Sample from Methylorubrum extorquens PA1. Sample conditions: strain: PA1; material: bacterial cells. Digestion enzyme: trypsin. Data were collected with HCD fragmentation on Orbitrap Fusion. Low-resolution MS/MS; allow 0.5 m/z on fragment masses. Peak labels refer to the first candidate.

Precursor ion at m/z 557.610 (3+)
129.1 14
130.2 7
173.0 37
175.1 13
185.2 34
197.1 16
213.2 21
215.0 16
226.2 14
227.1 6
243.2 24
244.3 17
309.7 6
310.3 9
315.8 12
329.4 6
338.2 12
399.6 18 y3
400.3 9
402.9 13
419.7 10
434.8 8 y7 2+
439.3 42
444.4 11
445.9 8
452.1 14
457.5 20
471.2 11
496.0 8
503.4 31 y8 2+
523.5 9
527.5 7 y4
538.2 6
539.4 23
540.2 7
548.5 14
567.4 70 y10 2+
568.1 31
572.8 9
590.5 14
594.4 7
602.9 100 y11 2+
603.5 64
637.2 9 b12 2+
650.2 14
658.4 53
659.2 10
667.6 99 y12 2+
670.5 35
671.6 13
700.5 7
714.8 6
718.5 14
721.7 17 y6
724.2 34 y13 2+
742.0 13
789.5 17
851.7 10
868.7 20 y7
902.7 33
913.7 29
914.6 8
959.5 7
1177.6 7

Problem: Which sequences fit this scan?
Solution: (pyro)-QLLEAGAHFGHQSHR, probability 99%

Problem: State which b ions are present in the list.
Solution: b12.

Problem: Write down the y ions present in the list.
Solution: y3, y4, y6, y7, y8, y10, y11, y12 and y13.